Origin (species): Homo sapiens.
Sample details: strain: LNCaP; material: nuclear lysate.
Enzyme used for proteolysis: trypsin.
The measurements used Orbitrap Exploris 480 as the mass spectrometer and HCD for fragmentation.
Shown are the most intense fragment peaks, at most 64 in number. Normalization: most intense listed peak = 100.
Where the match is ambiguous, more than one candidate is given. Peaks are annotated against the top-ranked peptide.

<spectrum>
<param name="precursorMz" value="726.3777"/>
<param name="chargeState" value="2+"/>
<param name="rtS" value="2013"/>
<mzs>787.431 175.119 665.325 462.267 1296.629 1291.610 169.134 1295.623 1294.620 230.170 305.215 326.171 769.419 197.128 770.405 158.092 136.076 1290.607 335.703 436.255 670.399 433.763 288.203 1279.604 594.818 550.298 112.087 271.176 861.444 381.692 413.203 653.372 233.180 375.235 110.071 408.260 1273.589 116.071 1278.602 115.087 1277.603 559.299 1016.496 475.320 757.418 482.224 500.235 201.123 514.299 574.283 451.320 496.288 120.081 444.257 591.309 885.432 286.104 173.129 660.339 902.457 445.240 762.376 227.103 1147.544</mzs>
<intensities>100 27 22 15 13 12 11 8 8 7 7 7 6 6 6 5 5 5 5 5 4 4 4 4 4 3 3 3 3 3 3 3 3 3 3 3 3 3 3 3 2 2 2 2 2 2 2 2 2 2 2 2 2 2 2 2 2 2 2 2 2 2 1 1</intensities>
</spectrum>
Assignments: 175.119 y1 +R, 288.203 y2 +L, 375.235 y3 +S, 462.267 y4 +S, 591.309 y5 +E, 787.431 y7 +PV, 902.457 y8 +D, 1016.496 y9 +N, 436.255 b1 +[TMTpro]-M, 550.298 b2 +N, 665.325 b3 +D, 762.376 b4 +P, 861.444 b5 +V, 158.092 y1-NH3, 271.176 y2-NH3, 444.257 y4-H2O, 445.240 y4-NH3, 574.283 y5-NH3, 769.419 y7-H2O, 770.405 y7-NH3, 885.432 y8-NH3, 408.260 a1, 169.134 int(PV-CO), 173.129 int(SL-CO), 197.128 int(PV), 201.123 int(SL), 326.171 int(PVE), 413.203 int(PVES), 500.235 int(PVESS), 112.087 immonium R-NH3, 305.215 intact tag
Peptide call: [TMTpro]-MNDPVESSLR
Reliability: 0.99
Modified residues: a TMTpro tag on the N-terminus
Calculated monoisotopic mass: 1450.7411 Da
Precursor mass error: -0.2 ppm
Backbone bonds with an ion: 9 of 9
Source protein: Ankyrin-3 (ANK3, Q12955)
Position in protein: 1320-1329
Protein's organism: Homo sapiens